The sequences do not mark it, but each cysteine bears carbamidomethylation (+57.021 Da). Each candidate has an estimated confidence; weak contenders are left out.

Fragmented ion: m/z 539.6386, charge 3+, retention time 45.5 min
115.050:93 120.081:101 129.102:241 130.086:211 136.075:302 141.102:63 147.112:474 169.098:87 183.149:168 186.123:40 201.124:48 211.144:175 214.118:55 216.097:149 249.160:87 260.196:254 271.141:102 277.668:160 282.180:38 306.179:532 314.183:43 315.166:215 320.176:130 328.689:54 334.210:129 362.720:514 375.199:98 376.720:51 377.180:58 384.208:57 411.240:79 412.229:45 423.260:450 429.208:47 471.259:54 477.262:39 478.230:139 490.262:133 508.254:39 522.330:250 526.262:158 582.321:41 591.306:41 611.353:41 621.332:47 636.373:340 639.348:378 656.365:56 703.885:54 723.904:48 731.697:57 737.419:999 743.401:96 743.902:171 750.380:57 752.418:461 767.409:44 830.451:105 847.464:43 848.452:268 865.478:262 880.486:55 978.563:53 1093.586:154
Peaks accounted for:
147.11  y1
260.20  y2
423.26  y3
522.33  y4
636.37  y5
737.42  y6
865.48  y7
978.56  y8
1093.59  y9
703.89  y11++
211.14  b2
282.18  b3
639.35  b5
320.18  b5++
376.72  b6++
880.49  b7
129.10  y1-H2O
130.09  y1-NH3
847.46  y7-H2O
848.45  y7-NH3
743.40  y12-H2O++
743.90  y12-NH3++
621.33  b5-H2O
183.15  a2
611.35  a5
141.10  internal-PA-CO
169.10  internal-PA
186.12  internal-NV-CO
214.12  internal-NV
216.10  internal-TN
314.18  internal-AK[GG]
315.17  internal-TNV
377.18  internal-NVY
429.21  internal-AK[GG]D
471.26  internal-K[GG]DI
478.23  internal-TNVY
490.26  internal-NVYI
526.26  internal-PAK[GG]D
767.41  internal-PAK[GG]DIQ
136.08  immonium Y
Top candidate: LPAK[GG]DIQTNVYIK (confidence 99%)
Precursor error: +0.4 ppm; Share of listed intensity explained: 70%; Precursor neutral mass: 1615.894 Da; Order taken from the database: L1-P2

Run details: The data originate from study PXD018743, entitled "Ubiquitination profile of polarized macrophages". Sample: Mus musculus. Conditions of this sample: material: macrophages; treatment: interleukin-4; extract: K-ε-GG ubiquitin remnant peptide enrichment. The digesting enzyme was trypsin. The fragmentation method was HCD, and the measurements were made on Q Exactive.